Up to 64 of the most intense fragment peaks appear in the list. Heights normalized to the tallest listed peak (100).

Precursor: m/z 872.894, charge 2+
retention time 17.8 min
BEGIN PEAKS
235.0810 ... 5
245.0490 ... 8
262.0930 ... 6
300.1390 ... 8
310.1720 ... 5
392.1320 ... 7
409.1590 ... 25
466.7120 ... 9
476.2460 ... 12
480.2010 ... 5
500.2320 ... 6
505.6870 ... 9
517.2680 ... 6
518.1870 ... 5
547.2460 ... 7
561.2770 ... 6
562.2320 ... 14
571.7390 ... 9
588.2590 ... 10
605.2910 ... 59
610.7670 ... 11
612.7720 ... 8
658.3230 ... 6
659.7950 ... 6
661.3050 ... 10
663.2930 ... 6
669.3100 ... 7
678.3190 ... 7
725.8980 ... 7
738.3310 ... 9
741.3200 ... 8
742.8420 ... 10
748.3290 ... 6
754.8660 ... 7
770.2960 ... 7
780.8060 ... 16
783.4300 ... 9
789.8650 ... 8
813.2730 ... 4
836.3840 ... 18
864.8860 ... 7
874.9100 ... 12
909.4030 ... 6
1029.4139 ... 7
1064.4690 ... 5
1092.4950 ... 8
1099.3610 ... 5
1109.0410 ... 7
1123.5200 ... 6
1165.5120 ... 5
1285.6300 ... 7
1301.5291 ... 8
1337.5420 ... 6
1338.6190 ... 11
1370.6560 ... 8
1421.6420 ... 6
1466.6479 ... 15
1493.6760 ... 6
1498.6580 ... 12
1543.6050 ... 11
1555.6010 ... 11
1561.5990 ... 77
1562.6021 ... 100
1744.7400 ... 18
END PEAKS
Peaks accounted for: y5 (605.2910), y8 +SGS (836.3840), y11 +GGN (1064.4690), y12 +T (1165.5120), y15 +LST (1466.6479), b7 (738.3310), b9 +GN (909.4030), y5-NH3 (588.2590), b6-H2O (663.2930)
Best candidate: YDLSTTGGNSGSPVFNE
Certainty: 0.85
Competing matches: none
Modifications: none
Chemical formula: C74H109N19O30
Calculated mass: 1743.7588 Da
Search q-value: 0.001
Protein match: Glutamyl endopeptidase (sspA, P0C1U8)
Position in protein: 228-244
Protein's organism: Staphylococcus aureus
Specificity: one end was not made by the enzyme
Stretches of unproven order: Y1-D2, L3-T5, G8-N9, S10-S12, P13-E17

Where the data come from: Organism of origin: Caenorhabditis elegans. The study tests whether the C. elegans METTL13 ortholog METL-13 methylates elongation factor EEF-1A at the N-terminal G2 and at K55, as the human enzyme does. EEF-1A was enriched from wild-type and metl-13(tm6870) mutant worm extracts, and its methylation was measured by LC-MS/MS. Digestion: Glu-C.